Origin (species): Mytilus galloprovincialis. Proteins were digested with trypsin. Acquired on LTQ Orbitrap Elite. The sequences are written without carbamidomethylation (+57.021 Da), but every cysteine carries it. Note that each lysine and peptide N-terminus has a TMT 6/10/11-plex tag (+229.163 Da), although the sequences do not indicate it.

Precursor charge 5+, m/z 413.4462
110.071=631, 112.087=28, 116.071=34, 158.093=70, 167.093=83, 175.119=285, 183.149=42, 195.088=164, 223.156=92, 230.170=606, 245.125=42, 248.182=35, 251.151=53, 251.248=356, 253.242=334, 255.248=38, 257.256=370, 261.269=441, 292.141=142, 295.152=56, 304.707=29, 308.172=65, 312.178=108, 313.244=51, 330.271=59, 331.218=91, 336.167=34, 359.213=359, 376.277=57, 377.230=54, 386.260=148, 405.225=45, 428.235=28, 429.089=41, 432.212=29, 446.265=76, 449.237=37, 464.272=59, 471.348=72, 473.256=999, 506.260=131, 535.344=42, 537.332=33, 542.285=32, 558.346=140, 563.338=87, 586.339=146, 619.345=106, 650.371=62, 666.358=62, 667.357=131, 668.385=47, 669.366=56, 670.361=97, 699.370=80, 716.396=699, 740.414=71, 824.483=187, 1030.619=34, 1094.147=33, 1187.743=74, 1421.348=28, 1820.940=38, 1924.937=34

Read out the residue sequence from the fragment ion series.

The neutral mass calculated from the precursor m/z 413.4462 and charge 5+ is 2062.195 Da.

Reading from the C-terminal end, the y series starts at water plus a proton (19.018):
y1 175.119: +156.101 = R
y2 312.178: +137.059 = H
y3 449.237: +137.059 = H
y4 506.260: +57.023 = G
y5 619.345: +113.085 = L/I
y6 716.396: +97.051 = P
Difference between MH+ and the last y ion: 1346.81 = unidentified residues

b ions read from the N-terminal end; the starting point is a proton (1.007):
b1 359.213: +358.206 = E with the terminal +229.16
b2 473.256: +114.043 = N
b3 586.339: +113.083 = L/I
b5 740.414: +154.075 = maybe G + P; order not shown

The complement of y 716.396 lies 607.40 from b 740.414: unidentified residues

The steps fix ENL[gap 154.075][gap 607.40]PLGHHR, where a mass stands for residues that they leave open. Leu and Ile weigh the same, so both are written L.

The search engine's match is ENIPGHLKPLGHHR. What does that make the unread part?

- PG: calculated 154.074, observed 154.075
- HLK[+229.1629]: calculated 607.401, observed 607.40
Its calculated mass is 2062.195 Da, and the precursor gives 2062.195.

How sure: 0.99
Fragment matches:
- y1, 175.119
- y2, 312.178
- y3, 449.237
- y4, 506.260
- y5, 619.345
- y6, 716.396
- y7++, 537.332
- b1, 359.213
- b2, 473.256
- b3, 586.339
- b5, 740.414
- y1-NH3, 158.093
- y2-NH3, 295.152
- y3-NH3, 432.212
- y6-NH3, 699.370
- a1, 331.218
- a3, 558.346
- internal GH-CO, 167.093
- internal GH, 195.088
- internal HL-CO, 223.156
- internal HL, 251.151
- internal PGH, 292.141
- internal GHL, 308.172
- internal IPGH, 405.225
- internal LK, 471.348
- internal PLGHH, 542.285
- imm(H), 110.071
- imm(R-NH3), 112.087
- whole tag, 230.170